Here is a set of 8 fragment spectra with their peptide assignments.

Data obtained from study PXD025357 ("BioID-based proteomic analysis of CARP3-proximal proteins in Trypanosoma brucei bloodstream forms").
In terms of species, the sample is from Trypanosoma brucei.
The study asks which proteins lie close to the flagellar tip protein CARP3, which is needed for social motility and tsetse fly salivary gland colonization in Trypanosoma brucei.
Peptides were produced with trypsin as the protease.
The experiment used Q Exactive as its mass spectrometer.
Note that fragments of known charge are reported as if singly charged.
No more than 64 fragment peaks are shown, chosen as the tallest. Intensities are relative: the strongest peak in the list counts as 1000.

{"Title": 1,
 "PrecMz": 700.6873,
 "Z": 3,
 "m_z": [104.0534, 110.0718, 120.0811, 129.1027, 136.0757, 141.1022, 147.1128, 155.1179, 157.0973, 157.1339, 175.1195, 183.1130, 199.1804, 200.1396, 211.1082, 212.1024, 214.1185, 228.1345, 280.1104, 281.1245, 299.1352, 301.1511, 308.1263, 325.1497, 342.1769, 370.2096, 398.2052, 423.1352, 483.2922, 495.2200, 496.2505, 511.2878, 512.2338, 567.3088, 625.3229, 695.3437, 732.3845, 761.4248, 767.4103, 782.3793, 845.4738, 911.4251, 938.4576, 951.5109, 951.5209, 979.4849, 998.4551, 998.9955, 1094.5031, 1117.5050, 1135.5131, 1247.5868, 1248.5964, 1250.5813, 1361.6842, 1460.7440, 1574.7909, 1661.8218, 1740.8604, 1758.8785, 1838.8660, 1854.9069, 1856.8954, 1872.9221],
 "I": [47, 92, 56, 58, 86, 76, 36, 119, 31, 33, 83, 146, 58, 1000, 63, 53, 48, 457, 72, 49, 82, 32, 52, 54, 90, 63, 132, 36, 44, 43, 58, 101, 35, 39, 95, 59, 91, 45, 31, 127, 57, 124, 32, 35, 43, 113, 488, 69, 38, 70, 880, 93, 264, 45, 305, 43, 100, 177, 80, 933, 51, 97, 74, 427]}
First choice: NINPSNVLIHSESAGASAYR
Confidence: 0.99
Next best: none in contention
Chemical formula: C89H142N28O31
Precursor error: +0.2 ppm
Matched intensity: 77%
What each peak is:
y1+ 175.1195
y4+ 496.2505
y7+ 695.3437
y8+ 782.3793
y9+ 911.4251
y10+ 998.4551
y11+ 1135.5131
y12+ 1248.5964
y13+ 1361.6842
y14+ 1460.7440
y15+ 1574.7909
y16+ 1661.8218
y17+ 1758.8785
y18+ 1872.9221
b2+ 228.1345
b3+ 342.1769
y11-H2O+ 1117.5050
y17-H2O+ 1740.8604
y18-H2O+ 1854.9069
b2-NH3+ 211.1082
b3-NH3+ 325.1497
a2+ 200.1396
internal NP 212.1024
internal NV 214.1185
internal NPS-H2O 281.1245
internal NPS 299.1352
internal SNV 301.1511
internal PSNV 398.2052
internal PSNVL 511.2878
immonium H 110.0718
immonium Y 136.0757

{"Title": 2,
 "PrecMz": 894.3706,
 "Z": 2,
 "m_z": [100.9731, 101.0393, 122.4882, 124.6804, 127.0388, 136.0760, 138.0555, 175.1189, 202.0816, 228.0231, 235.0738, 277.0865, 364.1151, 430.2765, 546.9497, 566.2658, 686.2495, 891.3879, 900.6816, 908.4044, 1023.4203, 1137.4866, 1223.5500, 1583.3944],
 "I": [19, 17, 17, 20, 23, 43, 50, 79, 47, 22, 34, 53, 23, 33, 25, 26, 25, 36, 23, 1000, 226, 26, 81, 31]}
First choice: NSSM(ox)ESLDPNMNNYR
Confidence: 0.90
Next best: none in contention
Chemical formula: C70H110N22O29S2
Precursor error: +0.9 ppm
Matched intensity: 83%
What each peak is:
y1+ 175.1189
y4+ 566.2658
y7+ 908.4044
y8+ 1023.4203
y10+ 1223.5500
b2+ 202.0816
y7-NH3+ 891.3879
internal SM(ox) 235.0738
internal M(ox)E 277.0865
internal SM(ox)E 364.1151
immonium Y 136.0760

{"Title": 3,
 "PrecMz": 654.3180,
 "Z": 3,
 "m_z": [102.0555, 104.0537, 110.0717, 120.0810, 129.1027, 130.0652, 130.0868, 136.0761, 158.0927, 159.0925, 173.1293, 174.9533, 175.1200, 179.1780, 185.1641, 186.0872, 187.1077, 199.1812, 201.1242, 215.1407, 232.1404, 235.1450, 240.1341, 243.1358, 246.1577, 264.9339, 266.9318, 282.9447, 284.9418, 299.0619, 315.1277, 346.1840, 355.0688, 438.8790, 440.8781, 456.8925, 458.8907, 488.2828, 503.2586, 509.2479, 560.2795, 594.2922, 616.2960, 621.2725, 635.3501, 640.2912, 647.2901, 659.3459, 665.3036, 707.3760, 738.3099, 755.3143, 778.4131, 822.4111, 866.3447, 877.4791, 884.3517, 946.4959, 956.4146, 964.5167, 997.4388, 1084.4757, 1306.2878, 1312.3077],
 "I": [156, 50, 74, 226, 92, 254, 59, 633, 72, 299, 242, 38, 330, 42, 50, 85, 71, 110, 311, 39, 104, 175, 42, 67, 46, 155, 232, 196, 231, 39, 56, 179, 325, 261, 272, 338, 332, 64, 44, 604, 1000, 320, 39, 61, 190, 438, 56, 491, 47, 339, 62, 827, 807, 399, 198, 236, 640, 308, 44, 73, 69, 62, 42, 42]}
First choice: DLVHELAVSLEDMYNGR
Confidence: 0.99
Next best: none in contention
Chemical formula: C84H133N23O29S
Precursor error: -2.0 ppm
Matched intensity: 51%
What each peak is:
y1+ 175.1200
y2+ 232.1404
y3+ 346.1840
y4+ 509.2479
y5+ 640.2912
y6+ 755.3143
y7+ 884.3517
y8+ 997.4388
y9+ 1084.4757
b5+ 594.2922
b6+ 707.3760
b7+ 778.4131
b8+ 877.4791
b9+ 964.5167
y1-NH3+ 158.0927
y7-H2O+ 866.3447
b9-H2O+ 946.4959
a2+ 201.1242
internal VS 187.1077
internal EL-CO 215.1407
internal EL 243.1358
immonium E 102.0555
immonium M 104.0537
immonium H 110.0717
immonium Y 136.0761

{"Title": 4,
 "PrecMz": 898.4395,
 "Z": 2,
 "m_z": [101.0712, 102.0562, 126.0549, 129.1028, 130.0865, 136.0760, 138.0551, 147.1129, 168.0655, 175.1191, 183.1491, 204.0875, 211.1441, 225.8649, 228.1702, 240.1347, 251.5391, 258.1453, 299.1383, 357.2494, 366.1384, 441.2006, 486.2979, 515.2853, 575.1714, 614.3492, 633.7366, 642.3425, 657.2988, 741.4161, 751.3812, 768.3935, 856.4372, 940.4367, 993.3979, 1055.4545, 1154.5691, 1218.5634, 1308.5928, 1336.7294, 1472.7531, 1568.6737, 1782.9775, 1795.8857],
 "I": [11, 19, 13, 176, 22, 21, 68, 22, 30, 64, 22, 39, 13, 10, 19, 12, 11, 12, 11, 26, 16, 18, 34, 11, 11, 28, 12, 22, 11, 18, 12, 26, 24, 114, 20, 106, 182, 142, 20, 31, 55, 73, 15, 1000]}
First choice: KVGEEVVDGDSYTLER
Confidence: 0.90
Next best: none in contention
Chemical formula: C76H122N20O30
Precursor error: +0.5 ppm
Matched intensity: 18%
What each peak is:
y1+ 175.1191
y6+ 768.3935
y8+ 940.4367
y9+ 1055.4545
b2+ 228.1702
b6+ 642.3425
b7+ 741.4161
b8+ 856.4372
b2-NH3+ 211.1441
a6+ 614.3492
immonium E 102.0562
immonium Y 136.0760

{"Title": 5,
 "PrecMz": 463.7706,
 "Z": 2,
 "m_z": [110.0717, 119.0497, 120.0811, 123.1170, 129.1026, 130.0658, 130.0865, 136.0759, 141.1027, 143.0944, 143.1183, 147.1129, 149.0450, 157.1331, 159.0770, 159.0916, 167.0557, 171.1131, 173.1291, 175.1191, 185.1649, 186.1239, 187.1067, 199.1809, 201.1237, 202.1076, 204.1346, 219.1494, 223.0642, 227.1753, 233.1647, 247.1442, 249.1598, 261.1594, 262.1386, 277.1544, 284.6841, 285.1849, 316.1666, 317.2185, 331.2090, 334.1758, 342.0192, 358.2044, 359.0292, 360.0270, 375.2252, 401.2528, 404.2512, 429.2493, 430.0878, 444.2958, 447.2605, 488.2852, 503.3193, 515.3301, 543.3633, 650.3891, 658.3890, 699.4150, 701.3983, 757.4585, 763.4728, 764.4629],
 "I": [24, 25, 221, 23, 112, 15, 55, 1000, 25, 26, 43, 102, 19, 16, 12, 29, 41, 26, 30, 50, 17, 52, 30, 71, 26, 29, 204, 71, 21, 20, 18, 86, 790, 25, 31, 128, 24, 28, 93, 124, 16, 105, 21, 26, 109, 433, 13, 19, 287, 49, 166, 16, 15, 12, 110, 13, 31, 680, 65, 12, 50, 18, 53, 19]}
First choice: YIFVSLGK
Confidence: 0.99
Next best: none in contention
Chemical formula: C46H71N9O11
Precursor error: -0.7 ppm
Matched intensity: 73%
What each peak is:
y1+ 147.1129
y2+ 204.1346
y3+ 317.2185
y4+ 404.2512
y5+ 503.3193
y6+ 650.3891
y7+ 763.4728
b2+ 277.1544
y1-H2O+ 129.1026
y1-NH3+ 130.0865
y2-H2O+ 186.1239
y2-NH3+ 187.1067
a2+ 249.1598
internal LG-CO 143.1183
internal LG 171.1131
internal SL-CO 173.1291
internal SL 201.1237
internal FV-CO 219.1494
internal IF-CO 233.1647
internal FV 247.1442
internal IF 261.1594
internal FVS-H2O 316.1666
internal FVS 334.1758
internal IFVS 447.2605
immonium F 120.0811
immonium Y 136.0759

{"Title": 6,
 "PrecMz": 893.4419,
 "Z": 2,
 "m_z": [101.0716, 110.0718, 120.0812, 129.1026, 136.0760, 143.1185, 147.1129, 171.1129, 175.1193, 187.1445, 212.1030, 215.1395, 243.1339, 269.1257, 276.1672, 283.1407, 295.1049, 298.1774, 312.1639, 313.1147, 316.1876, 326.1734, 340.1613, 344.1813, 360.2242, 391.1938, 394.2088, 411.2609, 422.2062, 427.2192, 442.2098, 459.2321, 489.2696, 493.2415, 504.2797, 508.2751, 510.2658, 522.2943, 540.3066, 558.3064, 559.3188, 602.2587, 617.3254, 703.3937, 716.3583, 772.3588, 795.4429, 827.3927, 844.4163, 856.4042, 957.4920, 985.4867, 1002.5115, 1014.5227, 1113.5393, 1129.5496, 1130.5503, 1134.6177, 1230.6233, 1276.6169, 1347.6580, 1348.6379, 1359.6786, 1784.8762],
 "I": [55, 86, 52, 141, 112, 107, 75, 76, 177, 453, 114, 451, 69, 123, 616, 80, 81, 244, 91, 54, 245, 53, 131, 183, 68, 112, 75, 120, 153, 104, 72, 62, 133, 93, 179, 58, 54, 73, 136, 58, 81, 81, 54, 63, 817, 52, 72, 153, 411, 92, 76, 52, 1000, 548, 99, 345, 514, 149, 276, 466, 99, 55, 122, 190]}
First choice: AVGPNAFDGIQPDIDTR
Confidence: 0.99
Next best: none in contention
Chemical formula: C77H120N22O27
Precursor error: -0.0 ppm
Matched intensity: 46%
What each peak is:
y1+ 175.1193
y2+ 276.1672
y3+ 391.1938
y4+ 504.2797
y6+ 716.3583
y7+ 844.4163
y8+ 957.4920
y9+ 1014.5227
y10+ 1129.5496
y11+ 1276.6169
y12+ 1347.6580
b2+ 171.1129
b6+ 510.2658
b8+ 772.3588
y7-NH3+ 827.3927
b5-NH3+ 422.2062
b6-NH3+ 493.2415
a2+ 143.1185
internal PN 212.1030
internal GPN 269.1257
internal PNA 283.1407
internal PDI 326.1734
internal GPNA 340.1613
internal PNAFDG 602.2587
immonium Q 101.0716
immonium F 120.0812

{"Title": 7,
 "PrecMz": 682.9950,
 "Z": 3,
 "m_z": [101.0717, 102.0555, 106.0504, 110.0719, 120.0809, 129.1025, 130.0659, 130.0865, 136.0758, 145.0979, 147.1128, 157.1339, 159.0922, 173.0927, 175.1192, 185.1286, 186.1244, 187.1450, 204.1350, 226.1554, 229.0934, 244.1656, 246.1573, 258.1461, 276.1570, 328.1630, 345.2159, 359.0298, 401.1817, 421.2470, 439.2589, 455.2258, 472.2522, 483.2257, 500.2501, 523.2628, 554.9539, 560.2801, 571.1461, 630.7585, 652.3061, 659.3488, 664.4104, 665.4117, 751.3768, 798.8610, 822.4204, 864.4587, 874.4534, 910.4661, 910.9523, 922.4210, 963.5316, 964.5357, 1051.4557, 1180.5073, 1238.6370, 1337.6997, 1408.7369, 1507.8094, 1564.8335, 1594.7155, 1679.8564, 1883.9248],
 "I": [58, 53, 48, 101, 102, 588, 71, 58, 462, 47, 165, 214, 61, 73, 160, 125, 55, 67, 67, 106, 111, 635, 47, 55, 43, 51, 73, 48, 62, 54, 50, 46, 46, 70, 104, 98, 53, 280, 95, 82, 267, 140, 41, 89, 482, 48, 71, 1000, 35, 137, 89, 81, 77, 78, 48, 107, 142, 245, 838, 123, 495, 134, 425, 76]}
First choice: YGM(ox)DGVAVSSTVRPC(cam)IYR
Confidence: 0.99
Next best: none in contention
Chemical formula: C87H139N25O28S2
Precursor error: -1.5 ppm
Matched intensity: 42%
What each peak is:
y1+ 175.1192
y6+ 864.4587
y7+ 963.5316
y10+ 1238.6370
y11+ 1337.6997
y12+ 1408.7369
y13+ 1507.8094
y14+ 1564.8335
y15+ 1679.8564
y17+ 1883.9248
b15++ 798.8610
internal AVS 258.1461
immonium Y 136.0758
y7+ iso1 964.5357

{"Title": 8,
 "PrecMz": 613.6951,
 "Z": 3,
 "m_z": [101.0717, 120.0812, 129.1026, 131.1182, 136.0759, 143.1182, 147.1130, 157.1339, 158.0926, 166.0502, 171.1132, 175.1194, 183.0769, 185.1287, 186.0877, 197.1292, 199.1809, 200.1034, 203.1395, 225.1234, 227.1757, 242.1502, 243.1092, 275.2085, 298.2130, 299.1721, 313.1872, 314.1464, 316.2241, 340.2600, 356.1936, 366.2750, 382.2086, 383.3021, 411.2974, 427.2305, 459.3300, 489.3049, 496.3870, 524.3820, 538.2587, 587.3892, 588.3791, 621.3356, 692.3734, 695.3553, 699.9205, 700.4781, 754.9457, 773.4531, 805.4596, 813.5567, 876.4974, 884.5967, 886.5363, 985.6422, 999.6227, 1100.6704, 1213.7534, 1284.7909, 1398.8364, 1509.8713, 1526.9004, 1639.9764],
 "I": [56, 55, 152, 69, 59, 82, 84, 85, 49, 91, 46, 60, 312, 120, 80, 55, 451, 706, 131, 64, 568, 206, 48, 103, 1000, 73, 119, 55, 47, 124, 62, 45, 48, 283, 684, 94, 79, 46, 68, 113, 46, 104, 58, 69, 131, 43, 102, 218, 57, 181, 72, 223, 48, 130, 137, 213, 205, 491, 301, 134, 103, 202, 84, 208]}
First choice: AQLQNAIDTALIQAIKK
Confidence: 0.99
Next best: none in contention
Chemical formula: C81H143N23O25
Precursor error: +0.5 ppm
Matched intensity: 54%
What each peak is:
y1+ 147.1130
y2+ 275.2085
y4+ 459.3300
y5+ 587.3892
y6+ 700.4781
y7+ 813.5567
y8+ 884.5967
y9+ 985.6422
y10+ 1100.6704
y11+ 1213.7534
y12+ 1284.7909
y13+ 1398.8364
y13++ 699.9205
y14+ 1526.9004
y15+ 1639.9764
b2+ 200.1034
b3+ 313.1872
y1-H2O+ 129.1026
y14-NH3+ 1509.8713
y14-H2O++ 754.9457
b2-NH3+ 183.0769
b5-NH3+ 538.2587
internal ALI 298.2130
internal NAI 299.1721
internal QNA 314.1464
internal LQN 356.1936
internal LQNA 427.2305
immonium Q 101.0717